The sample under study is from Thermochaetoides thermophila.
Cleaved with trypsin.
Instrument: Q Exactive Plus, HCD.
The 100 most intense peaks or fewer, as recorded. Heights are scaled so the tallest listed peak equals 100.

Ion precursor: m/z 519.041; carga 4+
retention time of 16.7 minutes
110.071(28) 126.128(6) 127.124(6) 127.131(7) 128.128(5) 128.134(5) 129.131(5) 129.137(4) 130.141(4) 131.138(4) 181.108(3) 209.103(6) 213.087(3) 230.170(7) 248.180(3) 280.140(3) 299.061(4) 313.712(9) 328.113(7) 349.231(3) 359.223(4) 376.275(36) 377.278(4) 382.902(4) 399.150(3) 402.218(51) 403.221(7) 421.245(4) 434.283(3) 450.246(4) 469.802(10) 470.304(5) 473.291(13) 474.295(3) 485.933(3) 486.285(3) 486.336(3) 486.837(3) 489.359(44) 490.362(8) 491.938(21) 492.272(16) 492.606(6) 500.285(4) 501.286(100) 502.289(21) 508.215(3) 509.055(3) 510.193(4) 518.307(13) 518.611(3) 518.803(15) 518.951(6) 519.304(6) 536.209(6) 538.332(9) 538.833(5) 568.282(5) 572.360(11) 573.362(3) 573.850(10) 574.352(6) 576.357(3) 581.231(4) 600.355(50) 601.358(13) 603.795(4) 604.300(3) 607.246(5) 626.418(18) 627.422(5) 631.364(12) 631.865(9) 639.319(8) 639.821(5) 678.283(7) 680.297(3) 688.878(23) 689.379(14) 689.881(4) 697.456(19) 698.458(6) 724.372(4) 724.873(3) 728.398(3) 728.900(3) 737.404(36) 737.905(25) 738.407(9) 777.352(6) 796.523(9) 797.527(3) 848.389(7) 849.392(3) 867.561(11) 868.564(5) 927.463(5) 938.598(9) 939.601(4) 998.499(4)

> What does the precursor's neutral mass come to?
The neutral mass is 2072.135 Da, from (m/z − 1.00728) × 4.

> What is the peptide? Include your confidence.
{"(+229.16)-GDVVPN(+0.98)DAHAAVAHLK(+229.16)": "99%"}

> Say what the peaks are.
376.275 is y1 | 489.359 is y2 | 626.418 is y3 | 313.712 is y3(2+) | 697.456 is y4 | 349.231 is y4(2+) | 796.523 is y5 | 867.561 is y6 | 434.283 is y6(2+) | 938.598 is y7 | 469.802 is y7(2+) | 538.332 is y8(2+) | 359.223 is y8(3+) | 573.850 is y9(2+) | 382.902 is y9(3+) | 631.364 is y10(2+) | 421.245 is y10(3+) | 688.878 is y11(2+) | 737.404 is y12(2+) | 491.938 is y12(3+) | 402.218 is b2 | 501.286 is b3 | 600.355 is b4 | 927.463 is b7 | 998.499 is b8 | 568.282 is b9(2+) | 603.795 is b10(2+) | 639.319 is b11(2+) | 724.372 is b13(2+) | 728.398 is y12-18(2+) | 473.291 is a3 | 572.360 is a4 | 181.108 is int AH-28 | 209.103 is int AH | 213.087 is int PN(+0.98) | 280.140 is int AHA | 328.113 is int PN(+0.98)D | 399.150 is int PN(+0.98)DA | 536.209 is int PN(+0.98)DAH | 607.246 is int PN(+0.98)DAHA | 110.071 is imm H | 230.170 is cleaved tag | 126.128 is reporter ion | 127.124 is reporter ion | 127.131 is reporter ion | 128.128 is reporter ion | 128.134 is reporter ion | 129.131 is reporter ion | 129.137 is reporter ion | 130.141 is reporter ion | 131.138 is reporter ion | 377.278 is y1 iso1 | 403.221 is b2 iso1 | 470.304 is y7(2+) iso1 | 474.295 is a3 iso1 | 490.362 is y2 iso1 | 492.272 is y12(3+) iso1 | 492.606 is y12(3+) iso2 | 502.289 is b3 iso1 | 538.833 is y8(2+) iso1 | 573.362 is a4 iso1 | 574.352 is y9(2+) iso1 | 601.358 is b4 iso1 | 604.300 is b10(2+) iso1 | 627.422 is y3 iso1 | 631.865 is y10(2+) iso1 | 639.821 is b11(2+) iso1 | 689.379 is y11(2+) iso1 | 689.881 is y11(2+) iso2 | 698.458 is y4 iso1 | 724.873 is b13(2+) iso1 | 728.900 is y12-18(2+) iso1 | 737.905 is y12(2+) iso1 | 738.407 is y12(2+) iso2 | 797.527 is y5 iso1 | 868.564 is y6 iso1 | 939.601 is y7 iso1